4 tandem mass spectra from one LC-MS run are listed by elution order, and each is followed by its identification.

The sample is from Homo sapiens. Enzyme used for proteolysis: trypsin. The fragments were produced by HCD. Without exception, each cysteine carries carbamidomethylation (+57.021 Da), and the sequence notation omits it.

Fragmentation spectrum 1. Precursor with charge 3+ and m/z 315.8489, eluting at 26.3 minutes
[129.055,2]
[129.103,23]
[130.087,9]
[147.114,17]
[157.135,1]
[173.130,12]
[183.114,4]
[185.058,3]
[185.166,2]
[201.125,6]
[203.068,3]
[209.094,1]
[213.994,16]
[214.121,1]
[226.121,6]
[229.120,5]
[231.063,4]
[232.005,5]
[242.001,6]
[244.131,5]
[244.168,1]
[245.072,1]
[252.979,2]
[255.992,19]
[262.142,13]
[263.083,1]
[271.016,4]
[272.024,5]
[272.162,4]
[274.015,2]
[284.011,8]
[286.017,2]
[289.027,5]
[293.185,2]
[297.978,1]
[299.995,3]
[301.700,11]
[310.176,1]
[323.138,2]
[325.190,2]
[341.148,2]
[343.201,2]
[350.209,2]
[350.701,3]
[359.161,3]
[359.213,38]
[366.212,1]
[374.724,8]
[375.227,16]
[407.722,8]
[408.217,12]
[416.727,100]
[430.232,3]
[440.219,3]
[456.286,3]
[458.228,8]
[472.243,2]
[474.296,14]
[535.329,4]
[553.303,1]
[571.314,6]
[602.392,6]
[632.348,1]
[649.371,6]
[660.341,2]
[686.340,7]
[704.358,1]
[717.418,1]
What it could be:
1. LDDKVLDK [0.99]
Calculated monoisotopic mass: 944.5179 Da | Backbone bonds with an ion: 7 of 7 | Protein's organism: Homo sapiens
Labelled peaks:
  129.103 y1-H2O
  130.087 y1-NH3
  147.114 y1
  201.125 a2
  203.068 int(DD-CO)
  229.120 b2
  231.063 int(DD)
  244.131 y2-H2O
  262.142 y2
  293.185 y5-NH3++
  301.700 y5++
  310.176 precursor-NH3+++
  343.201 int(DKV)
  350.209 y6-H2O++
  350.701 y6-NH3++
  359.161 int(DDK)
  359.213 y6++
  375.227 y3
  407.722 y7-H2O++
  408.217 y7-NH3++
  416.727 y7++
  456.286 y4-H2O
  458.228 int(DDKV)
  472.243 b4
  474.296 y4
  553.303 b5-H2O
  571.314 b5
  602.392 y5
  717.418 y6

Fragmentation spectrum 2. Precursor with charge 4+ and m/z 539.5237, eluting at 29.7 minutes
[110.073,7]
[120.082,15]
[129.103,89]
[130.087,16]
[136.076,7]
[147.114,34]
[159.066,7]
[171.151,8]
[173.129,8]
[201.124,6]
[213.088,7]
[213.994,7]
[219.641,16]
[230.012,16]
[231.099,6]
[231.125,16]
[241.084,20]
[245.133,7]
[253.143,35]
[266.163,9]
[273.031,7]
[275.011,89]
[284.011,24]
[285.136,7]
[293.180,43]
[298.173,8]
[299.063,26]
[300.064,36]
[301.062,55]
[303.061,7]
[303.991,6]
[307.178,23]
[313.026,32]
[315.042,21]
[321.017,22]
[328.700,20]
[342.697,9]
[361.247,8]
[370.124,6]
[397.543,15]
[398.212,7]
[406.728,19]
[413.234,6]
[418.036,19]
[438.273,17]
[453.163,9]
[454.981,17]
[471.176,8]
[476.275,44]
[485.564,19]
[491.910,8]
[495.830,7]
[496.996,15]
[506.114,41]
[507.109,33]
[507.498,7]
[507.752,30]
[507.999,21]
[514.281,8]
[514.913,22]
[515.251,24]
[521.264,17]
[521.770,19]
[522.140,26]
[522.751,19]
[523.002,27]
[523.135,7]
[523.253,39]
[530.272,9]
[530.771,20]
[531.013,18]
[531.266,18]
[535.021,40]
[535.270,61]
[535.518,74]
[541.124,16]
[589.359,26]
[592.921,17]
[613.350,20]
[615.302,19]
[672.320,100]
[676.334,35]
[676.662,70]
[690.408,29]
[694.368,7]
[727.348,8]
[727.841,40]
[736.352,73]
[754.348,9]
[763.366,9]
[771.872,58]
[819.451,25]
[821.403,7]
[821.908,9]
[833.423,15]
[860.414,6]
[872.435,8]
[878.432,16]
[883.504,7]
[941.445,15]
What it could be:
1. KHFTVAQNERFDEDYKK [0.99]
Calculated monoisotopic mass: 2154.0494 Da | Backbone bonds with an ion: 11 of 16 | Protein's organism: Homo sapiens
Labelled peaks:
  110.073 immonium H
  120.082 immonium F
  129.103 y1-H2O
  130.087 y1-NH3
  136.076 immonium Y
  147.114 y1
  219.641 y3++
  266.163 b2
  298.173 b5-H2O++
  307.178 b5++
  342.697 b6++
  398.212 b7-NH3++
  406.728 b7++
  413.234 b3
  438.273 y3
  491.910 b12+++
  507.498 y16++++
  514.281 b4
  514.913 y12+++
  515.251 y12+++ 13C
  535.021 precursor-H2O++++
  535.270 precursor-NH3++++
  535.518 precursor-NH3++++ 13C
  613.350 b5
  615.302 y9++
  672.320 y10++
  676.334 y16+++
  727.348 y11-H2O++
  727.841 y11-NH3++
  736.352 y11++
  763.366 y12-NH3++
  771.872 y12++
  821.403 y13++
  821.908 y13++ 13C

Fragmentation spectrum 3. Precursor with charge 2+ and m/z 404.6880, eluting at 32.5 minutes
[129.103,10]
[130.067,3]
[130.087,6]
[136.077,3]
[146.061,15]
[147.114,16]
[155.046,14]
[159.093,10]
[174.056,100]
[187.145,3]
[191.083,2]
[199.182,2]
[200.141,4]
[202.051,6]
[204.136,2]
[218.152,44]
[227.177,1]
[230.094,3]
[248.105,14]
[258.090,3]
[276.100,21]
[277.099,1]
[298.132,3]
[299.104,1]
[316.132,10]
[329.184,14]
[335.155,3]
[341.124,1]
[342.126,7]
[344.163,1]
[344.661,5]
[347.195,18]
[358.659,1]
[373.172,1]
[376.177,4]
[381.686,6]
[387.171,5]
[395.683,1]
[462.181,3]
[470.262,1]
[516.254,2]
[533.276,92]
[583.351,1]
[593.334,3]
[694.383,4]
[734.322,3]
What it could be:
1. [+43.0058]-MTWEAK [0.95]
Calculated monoisotopic mass: 807.3585 Da | Backbone bonds with an ion: 4 of 5 | Protein's organism: Homo sapiens
Labelled peaks:
  129.103 y1-H2O
  130.087 y1-NH3
  147.114 y1
  159.093 immonium W
  200.141 y2-H2O
  218.152 y2
  248.105 a2
  258.090 b2-H2O
  276.100 b2
  316.132 int(WE)
  329.184 y3-H2O
  347.195 y3
  387.171 int(WEA)
  395.683 precursor-H2O++
  462.181 b3
  516.254 y4-NH3
  533.276 y4

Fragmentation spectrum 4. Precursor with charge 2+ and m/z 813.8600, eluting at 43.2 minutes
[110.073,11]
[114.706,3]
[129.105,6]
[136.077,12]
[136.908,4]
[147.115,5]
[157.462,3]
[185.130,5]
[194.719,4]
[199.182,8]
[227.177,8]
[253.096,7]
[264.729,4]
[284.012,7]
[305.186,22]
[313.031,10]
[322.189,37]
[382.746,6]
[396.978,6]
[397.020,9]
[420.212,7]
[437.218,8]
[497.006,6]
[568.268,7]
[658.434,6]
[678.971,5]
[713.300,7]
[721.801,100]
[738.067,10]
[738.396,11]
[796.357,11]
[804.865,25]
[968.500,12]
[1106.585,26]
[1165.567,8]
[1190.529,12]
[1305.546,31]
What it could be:
1. ALHDMEDFTFDGTK [0.90]
Calculated monoisotopic mass: 1625.7032 Da | Backbone bonds with an ion: 7 of 13 | Protein's organism: Homo sapiens
Labelled peaks:
  110.073 immonium H
  129.105 y1-H2O
  147.115 y1
  185.130 b2
  253.096 int(HD)
  305.186 y3
  322.189 b3
  420.212 y4
  437.218 b4
  568.268 b5
  713.300 y12-NH3++
  721.801 y12++
  804.865 precursor-H2O++
  1190.529 y10
  1305.546 y11